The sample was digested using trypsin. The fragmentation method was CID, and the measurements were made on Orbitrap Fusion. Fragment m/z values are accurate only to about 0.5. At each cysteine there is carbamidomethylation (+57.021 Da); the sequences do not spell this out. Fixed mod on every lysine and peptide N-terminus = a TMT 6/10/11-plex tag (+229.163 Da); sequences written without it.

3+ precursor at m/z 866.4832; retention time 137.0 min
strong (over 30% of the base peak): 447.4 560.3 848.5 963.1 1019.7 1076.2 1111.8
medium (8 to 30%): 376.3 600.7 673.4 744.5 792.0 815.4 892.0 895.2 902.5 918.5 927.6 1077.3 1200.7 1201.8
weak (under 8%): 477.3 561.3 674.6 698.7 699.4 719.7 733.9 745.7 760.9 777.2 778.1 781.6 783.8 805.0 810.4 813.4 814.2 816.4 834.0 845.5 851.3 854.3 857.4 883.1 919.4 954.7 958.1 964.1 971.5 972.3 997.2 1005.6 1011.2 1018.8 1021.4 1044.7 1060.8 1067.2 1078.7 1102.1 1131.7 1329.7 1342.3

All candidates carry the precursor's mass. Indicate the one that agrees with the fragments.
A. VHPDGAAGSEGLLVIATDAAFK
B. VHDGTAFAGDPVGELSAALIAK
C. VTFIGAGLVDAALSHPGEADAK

VHDGTAFAGDPVGELSAALIAK, candidate B.

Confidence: secure, 99%
Assignments: 376.3 -> y1; 447.4 -> y2; 560.3 -> y3; 673.4 -> y4; 744.5 -> y5; 815.4 -> y6; 902.5 -> y7; 810.4 -> b6; 1200.7 -> b10; 600.7 -> b10^2; 792.0 -> b14^2; 848.5 -> b15^2; 892.0 -> b16^2; 927.6 -> b17^2; 963.1 -> b18^2; 1019.7 -> b19^2; 1076.2 -> b20^2; 1111.8 -> b21^2; 918.5 -> b17-18^2; 561.3 -> y3 iso1; 674.6 -> y4 iso1; 816.4 -> y6 iso1